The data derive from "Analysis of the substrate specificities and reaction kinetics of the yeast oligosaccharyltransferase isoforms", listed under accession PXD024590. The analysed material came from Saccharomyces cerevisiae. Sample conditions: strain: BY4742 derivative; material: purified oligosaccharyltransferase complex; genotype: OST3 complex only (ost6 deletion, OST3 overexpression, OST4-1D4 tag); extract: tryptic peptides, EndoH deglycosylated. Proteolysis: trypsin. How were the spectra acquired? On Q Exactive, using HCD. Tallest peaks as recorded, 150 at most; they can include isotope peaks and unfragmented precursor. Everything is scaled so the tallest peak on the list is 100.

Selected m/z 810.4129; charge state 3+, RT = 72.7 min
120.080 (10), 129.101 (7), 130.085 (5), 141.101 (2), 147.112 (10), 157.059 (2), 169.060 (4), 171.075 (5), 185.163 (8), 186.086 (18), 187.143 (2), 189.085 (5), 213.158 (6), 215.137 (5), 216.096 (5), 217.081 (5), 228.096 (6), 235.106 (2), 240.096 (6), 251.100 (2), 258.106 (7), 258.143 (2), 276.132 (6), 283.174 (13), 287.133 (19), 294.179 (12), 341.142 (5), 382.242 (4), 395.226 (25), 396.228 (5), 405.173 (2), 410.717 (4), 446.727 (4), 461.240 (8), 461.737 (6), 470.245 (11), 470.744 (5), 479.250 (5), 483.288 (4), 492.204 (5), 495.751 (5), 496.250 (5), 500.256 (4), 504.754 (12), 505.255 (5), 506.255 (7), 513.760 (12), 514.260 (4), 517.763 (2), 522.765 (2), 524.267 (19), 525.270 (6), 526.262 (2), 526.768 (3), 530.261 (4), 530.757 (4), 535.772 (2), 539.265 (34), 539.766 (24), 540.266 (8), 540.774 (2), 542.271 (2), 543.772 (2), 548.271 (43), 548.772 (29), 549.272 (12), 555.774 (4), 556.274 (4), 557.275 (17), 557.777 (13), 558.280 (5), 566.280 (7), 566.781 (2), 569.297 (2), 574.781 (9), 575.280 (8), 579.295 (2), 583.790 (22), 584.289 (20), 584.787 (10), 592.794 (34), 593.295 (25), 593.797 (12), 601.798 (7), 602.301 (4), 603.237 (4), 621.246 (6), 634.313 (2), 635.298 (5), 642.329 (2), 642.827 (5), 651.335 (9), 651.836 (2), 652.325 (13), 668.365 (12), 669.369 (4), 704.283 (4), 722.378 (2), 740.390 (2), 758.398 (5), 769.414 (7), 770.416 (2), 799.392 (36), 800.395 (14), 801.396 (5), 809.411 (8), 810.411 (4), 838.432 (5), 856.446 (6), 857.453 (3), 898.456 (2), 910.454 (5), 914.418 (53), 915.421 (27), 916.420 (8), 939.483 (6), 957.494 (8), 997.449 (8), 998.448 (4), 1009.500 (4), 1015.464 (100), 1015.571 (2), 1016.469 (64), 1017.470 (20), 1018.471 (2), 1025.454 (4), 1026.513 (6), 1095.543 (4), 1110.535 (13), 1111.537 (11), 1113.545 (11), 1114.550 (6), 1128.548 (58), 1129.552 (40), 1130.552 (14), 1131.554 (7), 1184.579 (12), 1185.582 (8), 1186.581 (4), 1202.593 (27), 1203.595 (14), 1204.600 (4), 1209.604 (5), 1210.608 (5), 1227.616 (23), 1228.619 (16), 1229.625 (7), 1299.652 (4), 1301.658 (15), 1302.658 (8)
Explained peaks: 147.112 is y1 +K, 294.179 is y2 +F, 395.226 is y3 +T, 524.267 is y4 +E, 652.325 is y5 +Q, 799.392 is y6 +F, 914.418 is y7 +D, 1015.464 is y8 +T, 1128.548 is y9 +L, 1227.616 is y10 +V, 186.086 is b2 +AN, 287.133 is b3 +T, 569.297 is b5 +PK[Carbamidomethyl], 668.365 is b6 +V, 769.414 is b7 +T, 856.446 is b8 +S, 957.494 is b9 +T, 479.250 is b9^2+, 522.765 is b10^2+ +S, 566.280 is b11^2+ +S, 1202.593 is b12 +A, 601.798 is b12^2+, 1301.658 is b13 +V, 651.335 is b13^2+, 758.398 is b15^2+ +LT, 129.101 is y1-H2O, 130.085 is y1-NH3, 506.255 is y4-H2O, 634.313 is y5-H2O, 635.298 is y5-NH3, 997.449 is y8-H2O, 1110.535 is y9-H2O, 555.774 is y9-H2O^2+, 1209.604 is y10-H2O, 169.060 is b2-NH3, 838.432 is b8-H2O, 939.483 is b9-H2O, 470.245 is b9-H2O^2+, 1026.513 is b10-H2O, 513.760 is b10-H2O^2+, 1113.545 is b11-H2O, 557.275 is b11-H2O^2+, 1184.579 is b12-H2O, 592.794 is b12-H2O^2+, 642.329 is b13-H2O^2+, 171.075 is internal TS-H2O, 185.163 is internal VL-CO, 187.143 is internal LT-CO, 189.085 is internal TS, 213.158 is internal VL, 215.137 is internal LT, 216.096 is internal NT, 217.081 is internal TD, 240.096 is internal QE-H2O, 258.106 is internal QE, 258.143 is internal SAV, 276.132 is internal FQ, 283.174 is internal PK[Carbamidomethyl], 382.242 is internal PK[Carbamidomethyl]V, 405.173 is internal FQE, 483.288 is internal TPK[Carbamidomethyl]V, 492.204 is internal TDFQ, 120.080 is imm. F, 396.228 is y3 M+1, 470.744 is b9-H2O^2+ M+1, 514.260 is b10-H2O^2+ M+1, 525.270 is y4 M+1, 556.274 is y9-H2O^2+ M+1, 557.777 is b11-H2O^2+ M+1, 558.280 is b11-H2O^2+ M+2, 566.781 is b11^2+ M+1, 593.295 is b12-H2O^2+ M+1, 593.797 is b12-H2O^2+ M+2, 602.301 is b12^2+ M+1, 651.836 is b13^2+ M+1, 669.369 is b6 M+1, 770.416 is b7 M+1, 800.395 is y6 M+1, 801.396 is y6 M+2, 857.453 is b8 M+1, 915.421 is y7 M+1, 916.420 is y7 M+2, 998.448 is y8-H2O M+1, 1016.469 is y8 M+1, 1017.470 is y8 M+2, 1018.471 is y8 M+3, 1111.537 is y9-H2O M+1, 1114.550 is b11-H2O M+1, 1129.552 is y9 M+1, 1130.552 is y9 M+2, 1131.554 is y9 M+3, 1185.582 is b12-H2O M+1, 1186.581 is b12-H2O M+2, 1203.595 is b12 M+1, 1204.600 is b12 M+2, 1210.608 is y10-H2O M+1, 1228.619 is y10 M+1, 1229.625 is y10 M+2, 1302.658 is b13 M+1
Putative peptide: ANTPK[Carbamidomethyl]VTSTSSAVLTDFQETFK, 75%
Precursor neutral mass: 2428.217 Da